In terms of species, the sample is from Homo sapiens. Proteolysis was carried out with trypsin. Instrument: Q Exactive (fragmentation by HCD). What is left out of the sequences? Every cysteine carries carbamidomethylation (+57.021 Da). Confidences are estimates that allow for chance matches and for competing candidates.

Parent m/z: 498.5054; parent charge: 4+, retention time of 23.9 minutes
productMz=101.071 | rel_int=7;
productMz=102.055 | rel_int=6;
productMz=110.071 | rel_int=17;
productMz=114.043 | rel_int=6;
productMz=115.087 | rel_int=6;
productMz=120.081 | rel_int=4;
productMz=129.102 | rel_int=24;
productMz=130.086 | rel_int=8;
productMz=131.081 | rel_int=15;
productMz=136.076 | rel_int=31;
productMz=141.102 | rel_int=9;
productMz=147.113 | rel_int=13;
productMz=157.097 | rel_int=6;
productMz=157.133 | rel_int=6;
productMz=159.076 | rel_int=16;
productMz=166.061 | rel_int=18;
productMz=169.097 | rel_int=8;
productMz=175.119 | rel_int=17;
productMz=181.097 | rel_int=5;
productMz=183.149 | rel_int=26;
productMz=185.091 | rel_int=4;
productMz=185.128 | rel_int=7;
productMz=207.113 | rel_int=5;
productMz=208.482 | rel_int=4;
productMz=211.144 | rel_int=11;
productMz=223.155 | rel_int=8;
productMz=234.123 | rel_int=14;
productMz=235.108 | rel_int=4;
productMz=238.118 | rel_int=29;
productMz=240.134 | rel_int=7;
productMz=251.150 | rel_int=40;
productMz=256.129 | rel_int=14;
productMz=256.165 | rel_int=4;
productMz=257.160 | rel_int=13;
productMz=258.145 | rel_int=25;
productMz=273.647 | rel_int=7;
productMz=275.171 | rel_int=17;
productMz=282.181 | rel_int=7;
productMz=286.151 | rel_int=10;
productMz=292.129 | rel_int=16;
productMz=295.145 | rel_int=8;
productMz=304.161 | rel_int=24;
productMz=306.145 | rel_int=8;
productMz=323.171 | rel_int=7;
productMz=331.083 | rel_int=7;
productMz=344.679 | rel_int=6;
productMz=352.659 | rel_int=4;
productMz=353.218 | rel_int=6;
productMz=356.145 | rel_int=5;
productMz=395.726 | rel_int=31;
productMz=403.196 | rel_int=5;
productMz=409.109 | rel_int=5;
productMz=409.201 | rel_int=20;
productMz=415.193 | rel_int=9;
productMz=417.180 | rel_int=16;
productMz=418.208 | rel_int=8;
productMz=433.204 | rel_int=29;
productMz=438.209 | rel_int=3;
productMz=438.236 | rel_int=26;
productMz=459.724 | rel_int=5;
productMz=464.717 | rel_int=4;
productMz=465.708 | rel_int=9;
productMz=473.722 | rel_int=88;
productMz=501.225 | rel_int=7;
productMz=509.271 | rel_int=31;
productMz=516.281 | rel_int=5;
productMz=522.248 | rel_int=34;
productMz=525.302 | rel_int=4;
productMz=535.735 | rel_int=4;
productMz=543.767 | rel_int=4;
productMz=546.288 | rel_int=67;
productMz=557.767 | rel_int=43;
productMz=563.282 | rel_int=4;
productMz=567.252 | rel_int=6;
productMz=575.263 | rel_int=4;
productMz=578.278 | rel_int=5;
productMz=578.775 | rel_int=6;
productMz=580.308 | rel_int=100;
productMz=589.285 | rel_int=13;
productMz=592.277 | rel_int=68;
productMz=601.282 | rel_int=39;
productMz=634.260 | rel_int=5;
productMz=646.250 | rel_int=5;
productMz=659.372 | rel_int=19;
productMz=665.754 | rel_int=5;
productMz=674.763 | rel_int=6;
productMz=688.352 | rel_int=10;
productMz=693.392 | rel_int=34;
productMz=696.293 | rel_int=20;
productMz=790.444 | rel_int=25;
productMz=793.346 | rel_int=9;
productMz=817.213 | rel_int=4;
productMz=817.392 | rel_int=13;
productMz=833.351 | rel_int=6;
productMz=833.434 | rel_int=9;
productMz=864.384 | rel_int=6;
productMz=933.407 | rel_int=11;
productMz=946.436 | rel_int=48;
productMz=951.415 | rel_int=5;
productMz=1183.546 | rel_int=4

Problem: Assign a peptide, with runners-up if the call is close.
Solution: IHGSGHVEEPASPLAAYQK (very high, 99%)

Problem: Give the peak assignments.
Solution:
  101.071 Q immonium
  102.055 E immonium
  110.071 H immonium
  129.102 y1-H2O
  130.086 y1-NH3
  131.081 int(AS-CO)
  136.076 Y immonium
  141.102 int(PA-CO)
  147.113 y1
  157.097 int(SP-CO)
  157.133 int(LA-CO)
  159.076 int(AS)
  169.097 int(PA)
  183.149 int(PL-CO)
  185.091 int(SP)
  185.128 int(LA)
  207.113 int(AY-CO)
  211.144 int(PL)
  223.155 a2
  235.108 int(AY)
  238.118 int(PAS-H2O)
  251.150 b2
  256.129 int(PAS)
  256.165 int(LAA)
  257.160 y2-H2O
  258.145 y2-NH3
  275.171 y2
  282.181 int(PLA)
  292.129 int(YQ)
  295.145 b6 2+
  306.145 int(AAY)
  344.679 b7 2+
  353.218 int(PLAA)
  356.145 int(EEP)
  395.726 y7 2+
  409.201 b8 2+
  438.236 y3
  464.717 b9-H2O 2+
  473.722 b9 2+
  509.271 y4
  516.281 int(PLAAY)
  522.248 b10 2+
  557.767 b11 2+
  563.282 y5-NH3
  580.308 y5
  589.285 b6
  592.277 b12-H2O 2+
  601.282 b12 2+
  688.352 b7
  693.392 y6
  790.444 y7
  817.392 b8
  946.436 b9
  1183.546 b12-H2O

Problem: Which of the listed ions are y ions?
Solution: y1, y2, y3, y4, y5, y6 and y7.

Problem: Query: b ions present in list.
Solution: b2, b6, b7, b8, b9, b10, b11 and b12.